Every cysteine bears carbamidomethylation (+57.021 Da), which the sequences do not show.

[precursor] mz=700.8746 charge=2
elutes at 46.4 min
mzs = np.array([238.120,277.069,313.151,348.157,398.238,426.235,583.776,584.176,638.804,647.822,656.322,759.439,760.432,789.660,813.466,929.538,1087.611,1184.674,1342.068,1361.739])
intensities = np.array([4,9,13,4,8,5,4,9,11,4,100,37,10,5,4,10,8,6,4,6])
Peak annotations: y6 759.439, y8 +GI 929.538, y10 +SA 1087.611, y11 +P 1184.674, int(PSAG) 313.151, int(PSAGI) 426.235
ID: SEPSAGIPK(+72.02)VTSR
Match confidence: very low
Measured neutral mass: 1399.735 Da

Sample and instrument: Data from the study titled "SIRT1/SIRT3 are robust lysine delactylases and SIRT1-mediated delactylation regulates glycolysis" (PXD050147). The sample derives from Homo sapiens. HepG2 cell lysates were digested in solution with trypsin. Peptides were enriched with pan anti-Kla or pan anti-Kac antibody beads in NETN buffer, eluted with 0.1% TFA, and analysed label-free on a Q Exactive HF. The sample: strain: HepG2; material: cells; health: hepatoblastoma; genotype: SIRT1 knockout; extract: lysine lactylation peptide enrichment (pan anti-Kla). The protease here was trypsin. Fragment spectra were generated by HCD and measured on Q Exactive HF.